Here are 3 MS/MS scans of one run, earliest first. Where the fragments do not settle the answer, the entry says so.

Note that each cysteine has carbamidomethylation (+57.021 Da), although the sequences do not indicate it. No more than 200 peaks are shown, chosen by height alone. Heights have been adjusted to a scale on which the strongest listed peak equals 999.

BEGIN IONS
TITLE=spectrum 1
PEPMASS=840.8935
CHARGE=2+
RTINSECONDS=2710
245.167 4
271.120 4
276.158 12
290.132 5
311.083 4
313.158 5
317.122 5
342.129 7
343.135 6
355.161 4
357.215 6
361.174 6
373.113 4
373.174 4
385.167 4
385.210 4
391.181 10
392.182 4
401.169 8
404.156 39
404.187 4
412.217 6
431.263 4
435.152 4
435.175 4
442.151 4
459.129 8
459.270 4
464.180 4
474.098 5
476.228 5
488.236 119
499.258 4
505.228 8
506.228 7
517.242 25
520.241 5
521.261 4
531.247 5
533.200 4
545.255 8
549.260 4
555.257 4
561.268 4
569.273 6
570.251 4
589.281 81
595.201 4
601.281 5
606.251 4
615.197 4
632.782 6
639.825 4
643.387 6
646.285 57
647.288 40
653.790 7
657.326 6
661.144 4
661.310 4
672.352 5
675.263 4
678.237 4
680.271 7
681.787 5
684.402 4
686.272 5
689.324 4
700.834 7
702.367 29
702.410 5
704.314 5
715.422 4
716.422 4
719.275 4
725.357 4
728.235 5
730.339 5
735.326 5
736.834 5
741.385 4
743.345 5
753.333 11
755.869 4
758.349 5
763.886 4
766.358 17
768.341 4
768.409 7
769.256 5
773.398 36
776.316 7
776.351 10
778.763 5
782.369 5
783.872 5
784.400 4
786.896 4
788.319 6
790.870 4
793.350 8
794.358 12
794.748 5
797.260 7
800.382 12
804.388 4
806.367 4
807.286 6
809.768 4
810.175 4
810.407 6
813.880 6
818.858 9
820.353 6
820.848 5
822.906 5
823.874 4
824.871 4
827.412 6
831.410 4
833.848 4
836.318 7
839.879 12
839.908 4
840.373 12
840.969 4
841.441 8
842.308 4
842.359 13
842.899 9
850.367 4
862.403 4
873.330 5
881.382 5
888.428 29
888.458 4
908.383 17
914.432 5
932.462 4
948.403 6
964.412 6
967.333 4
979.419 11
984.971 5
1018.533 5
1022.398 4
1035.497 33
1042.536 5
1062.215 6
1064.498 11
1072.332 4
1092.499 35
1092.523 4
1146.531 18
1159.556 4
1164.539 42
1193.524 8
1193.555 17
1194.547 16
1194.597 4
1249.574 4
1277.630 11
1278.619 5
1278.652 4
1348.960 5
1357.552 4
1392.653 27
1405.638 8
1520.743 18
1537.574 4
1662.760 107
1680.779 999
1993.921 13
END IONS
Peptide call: CKDIEFDAITPDEK, probability 99%
Formula: C72H113N17O27S
Monoisotopic mass: 1679.7713 Da
Precursor error: +0.7 ppm
Ions assigned: b2-H2O at 271.120, y2 at 276.158, PDE internal at 342.129, KDI internal at 357.215, y3-H2O at 373.174, y3 at 391.181, y3 13C at 392.182, b3 at 404.156, y4 at 488.236, DIEF internal at 505.228, b4 at 517.242, y5 at 589.281, b5 at 646.285, b5 13C at 647.288, y6 at 702.367, y7 at 773.398, b6 at 793.350, y8 at 888.428, b7 at 908.383, b8 at 979.419, y9 at 1035.497, b9 at 1092.499, y10-H2O at 1146.531, y10 at 1164.539, b10 at 1193.555, y11 at 1277.630, y12 at 1392.653, b12 at 1405.638, y13 at 1520.743, precursor at 1680.779

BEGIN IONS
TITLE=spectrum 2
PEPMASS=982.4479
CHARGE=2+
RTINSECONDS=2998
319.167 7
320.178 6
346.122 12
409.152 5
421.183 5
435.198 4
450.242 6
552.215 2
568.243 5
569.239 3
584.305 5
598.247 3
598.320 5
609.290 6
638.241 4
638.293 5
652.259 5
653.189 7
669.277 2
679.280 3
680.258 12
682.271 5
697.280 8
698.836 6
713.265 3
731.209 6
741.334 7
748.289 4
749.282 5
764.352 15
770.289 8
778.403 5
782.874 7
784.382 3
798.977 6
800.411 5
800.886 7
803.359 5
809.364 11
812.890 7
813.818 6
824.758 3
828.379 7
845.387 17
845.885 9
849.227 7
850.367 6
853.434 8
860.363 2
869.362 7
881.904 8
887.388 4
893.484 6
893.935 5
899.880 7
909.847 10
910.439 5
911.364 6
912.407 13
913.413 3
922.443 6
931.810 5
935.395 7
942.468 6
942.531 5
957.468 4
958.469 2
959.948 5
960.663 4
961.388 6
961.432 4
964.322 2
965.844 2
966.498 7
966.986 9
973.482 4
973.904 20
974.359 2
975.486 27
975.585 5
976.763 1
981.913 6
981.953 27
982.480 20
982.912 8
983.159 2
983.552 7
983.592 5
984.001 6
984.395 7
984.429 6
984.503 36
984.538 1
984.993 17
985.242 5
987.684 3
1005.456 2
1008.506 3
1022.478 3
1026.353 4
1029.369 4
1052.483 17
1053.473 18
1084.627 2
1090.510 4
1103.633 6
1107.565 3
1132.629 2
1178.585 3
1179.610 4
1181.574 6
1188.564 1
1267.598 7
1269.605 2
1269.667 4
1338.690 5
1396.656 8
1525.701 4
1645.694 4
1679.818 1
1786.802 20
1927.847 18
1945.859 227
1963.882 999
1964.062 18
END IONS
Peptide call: QFYEESKPFTCLDGSR, probability 60%
Ions assigned: y3 at 319.167, b3-H2O at 421.183, b4 at 568.243, b5-H2O at 679.280, b5-NH3 at 680.258, b5 at 697.280, y12^2 at 698.836, b7 at 912.407, b7 13C at 913.413, y9 at 1052.483, y11 at 1267.598, y12 at 1396.656, y13 at 1525.701, b13 at 1645.694, precursor at 1963.882

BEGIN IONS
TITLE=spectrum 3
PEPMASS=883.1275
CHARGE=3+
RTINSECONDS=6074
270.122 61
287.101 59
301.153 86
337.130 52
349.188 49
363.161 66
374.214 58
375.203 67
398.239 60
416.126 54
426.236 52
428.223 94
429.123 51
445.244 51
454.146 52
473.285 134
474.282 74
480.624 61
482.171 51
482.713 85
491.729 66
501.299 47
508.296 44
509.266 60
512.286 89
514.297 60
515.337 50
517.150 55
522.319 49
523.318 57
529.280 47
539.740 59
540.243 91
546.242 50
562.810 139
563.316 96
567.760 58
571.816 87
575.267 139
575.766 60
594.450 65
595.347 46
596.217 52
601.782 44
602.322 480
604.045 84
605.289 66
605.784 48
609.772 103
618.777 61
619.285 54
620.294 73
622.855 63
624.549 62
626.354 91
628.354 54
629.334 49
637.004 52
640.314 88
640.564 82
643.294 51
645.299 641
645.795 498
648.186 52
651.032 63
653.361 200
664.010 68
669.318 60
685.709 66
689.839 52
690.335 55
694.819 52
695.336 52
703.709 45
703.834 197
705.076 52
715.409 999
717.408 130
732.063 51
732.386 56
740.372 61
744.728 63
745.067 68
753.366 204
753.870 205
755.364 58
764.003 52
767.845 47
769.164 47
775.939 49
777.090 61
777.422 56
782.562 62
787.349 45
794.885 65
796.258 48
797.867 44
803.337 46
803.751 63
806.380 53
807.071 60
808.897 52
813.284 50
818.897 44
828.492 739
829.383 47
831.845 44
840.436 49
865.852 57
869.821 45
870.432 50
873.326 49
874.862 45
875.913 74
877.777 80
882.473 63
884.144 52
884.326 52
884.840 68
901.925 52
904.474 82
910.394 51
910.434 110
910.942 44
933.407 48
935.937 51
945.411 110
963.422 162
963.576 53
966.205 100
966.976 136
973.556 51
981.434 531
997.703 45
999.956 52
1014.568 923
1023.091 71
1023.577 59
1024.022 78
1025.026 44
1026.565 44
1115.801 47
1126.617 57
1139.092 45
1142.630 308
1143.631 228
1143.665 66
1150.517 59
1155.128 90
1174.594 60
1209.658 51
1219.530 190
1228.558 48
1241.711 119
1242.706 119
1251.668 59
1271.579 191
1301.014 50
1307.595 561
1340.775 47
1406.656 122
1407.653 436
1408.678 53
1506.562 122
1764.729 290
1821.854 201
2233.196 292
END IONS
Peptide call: LPCSYTTSAPASAVVQWLIEVAGAR, probability 90%
Formula: C118H187N31O36S
Monoisotopic mass: 2646.3476 Da
Precursor error: +4.9 ppm
Ions assigned: y4 at 374.214, AVVQ internal at 398.239, PASAV internal at 426.236, y5 at 473.285, y10-H2O^2 at 562.810, y10-H2O^2 13C at 563.316, y10^2 at 571.816, y6 at 602.322, y7 at 715.409, y8 at 828.492, y18-NH3^2 at 904.474, b8 at 910.394, b9-H2O at 963.422, b9 at 981.434, y9 at 1014.568, y22^2 at 1139.092, y10 at 1142.630, y10 13C at 1143.631, y11 at 1241.711, y11 13C at 1242.706, b13 at 1307.595, y12 at 1340.775, b14 at 1406.656

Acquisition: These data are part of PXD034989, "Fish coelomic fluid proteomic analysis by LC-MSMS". Protease for the digest: trypsin. The mass spectrometer used for acquisition was timsTOF Pro.